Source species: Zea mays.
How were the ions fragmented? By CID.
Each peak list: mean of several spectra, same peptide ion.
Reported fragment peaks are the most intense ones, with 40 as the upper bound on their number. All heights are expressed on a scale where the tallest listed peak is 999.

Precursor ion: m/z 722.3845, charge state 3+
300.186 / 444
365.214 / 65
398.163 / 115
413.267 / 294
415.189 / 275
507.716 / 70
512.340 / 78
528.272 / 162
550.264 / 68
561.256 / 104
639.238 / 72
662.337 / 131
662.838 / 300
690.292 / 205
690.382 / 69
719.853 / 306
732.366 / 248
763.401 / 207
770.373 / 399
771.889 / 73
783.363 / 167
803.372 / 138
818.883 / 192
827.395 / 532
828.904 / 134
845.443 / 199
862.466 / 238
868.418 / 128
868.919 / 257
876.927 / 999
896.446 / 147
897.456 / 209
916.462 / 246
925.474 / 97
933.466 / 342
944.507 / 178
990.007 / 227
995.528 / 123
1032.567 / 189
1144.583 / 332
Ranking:
- SVLIVNTN[Deamidated]GGGHAVIGFYFAK 99%
Calculated monoisotopic mass: 2164.1317 Da
Order not shown by the fragments: S1-V2, G9-A13, G16-F17, F19-K21
What each peak is: 365.214 -> y3, 528.272 -> y4, 732.366 -> y6, 845.443 -> y7, 944.507 -> y8, 662.337 -> y13++, 719.853 -> y14++, 770.373 -> y15++, 827.395 -> y16++, 876.927 -> y17++, 933.466 -> y18++, 990.007 -> y19++, 300.186 -> b3, 413.267 -> b4, 512.340 -> b5, 818.883 -> y16-NH3++, 868.418 -> y17-NH3++, 868.919 -> y17-NH3++ 13C